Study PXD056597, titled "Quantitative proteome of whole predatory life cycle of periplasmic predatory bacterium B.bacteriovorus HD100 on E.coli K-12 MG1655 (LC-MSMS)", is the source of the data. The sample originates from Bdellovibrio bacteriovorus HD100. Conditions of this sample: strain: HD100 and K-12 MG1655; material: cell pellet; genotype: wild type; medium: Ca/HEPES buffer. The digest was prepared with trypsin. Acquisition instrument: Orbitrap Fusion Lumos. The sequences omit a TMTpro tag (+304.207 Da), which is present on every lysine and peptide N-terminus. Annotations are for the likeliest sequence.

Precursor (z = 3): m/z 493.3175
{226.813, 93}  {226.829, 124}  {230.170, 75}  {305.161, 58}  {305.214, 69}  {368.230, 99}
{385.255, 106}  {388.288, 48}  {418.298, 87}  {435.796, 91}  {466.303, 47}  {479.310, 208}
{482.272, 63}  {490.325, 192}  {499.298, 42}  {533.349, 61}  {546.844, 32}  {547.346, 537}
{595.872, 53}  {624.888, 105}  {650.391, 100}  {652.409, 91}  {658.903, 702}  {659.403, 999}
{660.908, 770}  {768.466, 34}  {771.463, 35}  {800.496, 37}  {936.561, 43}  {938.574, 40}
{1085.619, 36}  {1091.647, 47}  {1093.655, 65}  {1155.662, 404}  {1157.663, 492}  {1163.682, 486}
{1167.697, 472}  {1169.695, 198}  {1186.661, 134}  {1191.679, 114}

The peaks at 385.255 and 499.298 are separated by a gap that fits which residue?
The spacing comes out at 114.043. That corresponds to asparagine (N), residue mass 114.043.

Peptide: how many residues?
Residues: 7.

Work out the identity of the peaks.
| m/z | ion |
|---|---|
| 385.255 | y3 +PLR |
| 499.298 | y4 +N |
| 466.303 | y5++ +K |
| 418.298 | b1 +L |
| 547.346 | b2 +E |
| 490.325 | b3++ +K |
| 595.872 | b5++ +NP |
| 652.409 | b6++ +L |
| 368.230 | y3-NH3 |
| 482.272 | y4-NH3 |
| 305.214 | tag ion |

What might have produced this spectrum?
LEKNPLR (confident)

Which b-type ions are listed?
b1, b2, b3, b5 and b6.